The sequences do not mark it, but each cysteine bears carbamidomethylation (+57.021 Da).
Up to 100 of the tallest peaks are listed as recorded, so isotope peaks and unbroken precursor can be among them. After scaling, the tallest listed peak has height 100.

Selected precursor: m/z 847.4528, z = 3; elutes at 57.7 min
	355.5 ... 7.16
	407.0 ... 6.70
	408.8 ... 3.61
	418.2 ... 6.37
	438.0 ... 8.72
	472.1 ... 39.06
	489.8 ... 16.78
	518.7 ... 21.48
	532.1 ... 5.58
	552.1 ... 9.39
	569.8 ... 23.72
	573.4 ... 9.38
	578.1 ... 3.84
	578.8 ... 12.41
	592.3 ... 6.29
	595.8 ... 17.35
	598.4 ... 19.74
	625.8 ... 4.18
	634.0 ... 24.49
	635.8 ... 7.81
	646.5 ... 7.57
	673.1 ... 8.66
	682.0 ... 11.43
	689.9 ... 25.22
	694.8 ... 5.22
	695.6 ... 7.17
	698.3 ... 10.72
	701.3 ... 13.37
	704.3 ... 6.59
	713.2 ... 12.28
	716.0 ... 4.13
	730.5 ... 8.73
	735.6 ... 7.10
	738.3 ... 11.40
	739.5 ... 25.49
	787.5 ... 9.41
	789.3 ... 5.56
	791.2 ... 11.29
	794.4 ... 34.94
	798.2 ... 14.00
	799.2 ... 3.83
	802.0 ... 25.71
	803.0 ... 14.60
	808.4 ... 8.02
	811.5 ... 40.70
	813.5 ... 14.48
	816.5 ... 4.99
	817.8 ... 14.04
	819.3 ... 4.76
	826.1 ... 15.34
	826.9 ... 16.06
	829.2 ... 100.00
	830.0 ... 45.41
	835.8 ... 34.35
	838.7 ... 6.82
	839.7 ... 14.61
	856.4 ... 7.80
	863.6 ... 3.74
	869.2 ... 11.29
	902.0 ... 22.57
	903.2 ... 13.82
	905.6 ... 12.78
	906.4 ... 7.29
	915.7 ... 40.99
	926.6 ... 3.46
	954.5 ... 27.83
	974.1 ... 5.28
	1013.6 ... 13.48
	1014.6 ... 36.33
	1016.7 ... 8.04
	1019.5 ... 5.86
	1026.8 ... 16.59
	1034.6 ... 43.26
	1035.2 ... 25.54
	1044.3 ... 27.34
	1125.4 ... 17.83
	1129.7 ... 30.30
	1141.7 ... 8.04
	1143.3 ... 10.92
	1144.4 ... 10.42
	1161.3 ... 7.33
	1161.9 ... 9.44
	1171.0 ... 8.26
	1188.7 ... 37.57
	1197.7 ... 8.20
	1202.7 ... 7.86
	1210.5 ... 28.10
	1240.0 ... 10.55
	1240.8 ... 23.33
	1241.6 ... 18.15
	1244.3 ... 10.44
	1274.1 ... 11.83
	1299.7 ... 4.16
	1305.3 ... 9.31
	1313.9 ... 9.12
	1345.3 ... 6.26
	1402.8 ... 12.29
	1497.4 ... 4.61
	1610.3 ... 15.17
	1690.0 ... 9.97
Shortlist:
1) LFLNELVPVVAAIM[Oxidation]ESYYPEVK (confidence 99%)
Modifications: oxidation on M14
Chemical formula: C120H186N24O34S
Monoisotopic mass: 2539.3284 Da
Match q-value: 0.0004
Protein match: Alanine--tRNA ligase (alaS, A0A2T5IR94)
Protein's organism: Trichococcus patagoniensis
Order not shown by the fragments: L1-L6, V9-A11, I13-M14, E15-Y18, P19-V21
Peak assignments: 472.1 = y4 | 1014.6 = y8 | 808.4 = y14^2 | 856.4 = y15^2 | 730.5 = b6 | 926.6 = b8 | 598.4 = b11^2 | 634.0 = b12^2 | 1035.2 = b18^2 | 1197.7 = b21^2 | 811.5 = b7-18 | 1188.7 = b21-18^2

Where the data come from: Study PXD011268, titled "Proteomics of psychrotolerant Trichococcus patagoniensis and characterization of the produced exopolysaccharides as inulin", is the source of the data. This sample is of Trichococcus patagoniensis origin. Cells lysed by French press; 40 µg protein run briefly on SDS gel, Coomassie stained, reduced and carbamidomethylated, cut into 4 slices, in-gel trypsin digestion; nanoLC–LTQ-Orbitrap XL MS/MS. Experimental condition: strain: DSM 18806T; material: cells; treatment: growth at 30 °C; extract: French press lysate, in-gel tryptic digest; fraction: gel slice a. Protein cleavage by trypsin. Fragmentation was carried out by CID. Expect fragment mass errors of up to 0.5 m/z.